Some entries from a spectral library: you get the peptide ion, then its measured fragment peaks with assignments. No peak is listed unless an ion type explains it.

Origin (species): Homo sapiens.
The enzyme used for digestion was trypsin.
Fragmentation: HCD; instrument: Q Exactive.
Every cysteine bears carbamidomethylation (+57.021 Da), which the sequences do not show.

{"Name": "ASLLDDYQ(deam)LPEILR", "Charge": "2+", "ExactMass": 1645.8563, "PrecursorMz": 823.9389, "peak_list": [[1262.6367,100,"y10"],[254.1506,65,"b3-H2O"],[627.3830,63,"y5"],[1147.6110,41,"y9"],[1375.7123,40,"y11"],[869.5165,40,"y7"],[1032.5753,38,"y8"],[175.1201,32,"y1"],[740.4667,31,"y6"],[136.0767,23,"immonium Y"],[272.1657,22,"b3"],[199.1810,15,"LL-CO internal"],[227.1772,12,"LL internal"],[1244.6456,12,"y10-H2O"]]}
Chance of being right: 99%